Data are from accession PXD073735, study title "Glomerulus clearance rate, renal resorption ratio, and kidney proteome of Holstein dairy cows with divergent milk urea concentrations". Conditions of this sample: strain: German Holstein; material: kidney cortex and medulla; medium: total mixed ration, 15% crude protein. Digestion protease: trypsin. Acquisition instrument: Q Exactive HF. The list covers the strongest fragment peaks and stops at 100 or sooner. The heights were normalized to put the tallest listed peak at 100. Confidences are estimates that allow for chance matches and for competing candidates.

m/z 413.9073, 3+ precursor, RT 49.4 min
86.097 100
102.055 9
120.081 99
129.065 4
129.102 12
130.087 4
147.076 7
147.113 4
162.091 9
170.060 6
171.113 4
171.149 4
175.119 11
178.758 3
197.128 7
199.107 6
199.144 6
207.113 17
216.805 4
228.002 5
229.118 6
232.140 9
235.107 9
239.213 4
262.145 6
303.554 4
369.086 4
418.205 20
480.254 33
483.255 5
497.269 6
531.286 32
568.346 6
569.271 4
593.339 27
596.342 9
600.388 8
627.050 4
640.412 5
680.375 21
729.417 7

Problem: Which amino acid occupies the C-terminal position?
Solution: It is arginine (R).

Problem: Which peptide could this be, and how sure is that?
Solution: VPATNLILGEGR, probability 99%

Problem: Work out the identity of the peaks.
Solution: 86.097 immonium L/I; 102.055 immonium E; 175.119 y1; 197.128 b2; 232.140 y2; 418.205 y4; 483.255 b5; 497.269 int PATNL; 531.286 y5; 568.346 a6; 596.342 b6

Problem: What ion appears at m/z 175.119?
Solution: m/z 175.119 = y1; the last residue (R), charge 1+.

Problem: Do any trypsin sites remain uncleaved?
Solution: No missed sites.

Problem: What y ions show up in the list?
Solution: y1, y2, y4 and y5.